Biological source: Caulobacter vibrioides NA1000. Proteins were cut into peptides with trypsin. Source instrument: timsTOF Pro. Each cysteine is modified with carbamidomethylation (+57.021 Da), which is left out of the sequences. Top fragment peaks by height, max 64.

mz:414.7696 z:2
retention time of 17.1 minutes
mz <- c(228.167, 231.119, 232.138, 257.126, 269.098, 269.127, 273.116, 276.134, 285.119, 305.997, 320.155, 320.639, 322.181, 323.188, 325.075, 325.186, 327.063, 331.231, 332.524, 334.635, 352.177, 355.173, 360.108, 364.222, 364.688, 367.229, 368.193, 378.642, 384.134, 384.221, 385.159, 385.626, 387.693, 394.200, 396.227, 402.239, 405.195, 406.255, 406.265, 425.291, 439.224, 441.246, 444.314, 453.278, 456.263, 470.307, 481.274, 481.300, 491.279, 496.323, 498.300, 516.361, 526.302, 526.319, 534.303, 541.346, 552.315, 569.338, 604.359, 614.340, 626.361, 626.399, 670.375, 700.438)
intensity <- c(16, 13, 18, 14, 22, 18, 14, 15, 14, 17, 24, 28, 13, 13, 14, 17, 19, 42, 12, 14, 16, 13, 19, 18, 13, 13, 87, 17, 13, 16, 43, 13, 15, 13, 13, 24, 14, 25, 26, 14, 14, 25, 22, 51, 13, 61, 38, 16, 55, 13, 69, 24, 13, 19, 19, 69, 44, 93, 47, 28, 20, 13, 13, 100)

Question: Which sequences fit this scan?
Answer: KGQALALK
Estimated probability: 0.95

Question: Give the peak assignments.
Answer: b6 569.338, b4-17 368.193, b5 498.300, a5 470.307, b6-17 552.315, y3 331.231, b5-17 481.274, precursor-17^2 406.255, y4 444.314, int QALA 384.221

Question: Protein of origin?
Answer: TIGR02301 family protein (CCNA_03486, A0A0H3CF25), residues 110 to 117.

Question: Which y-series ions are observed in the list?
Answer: y3 and y4.

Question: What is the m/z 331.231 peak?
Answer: At m/z 331.231 the ion is y3, which denotes the last 3 residues (ALK), charge 1+.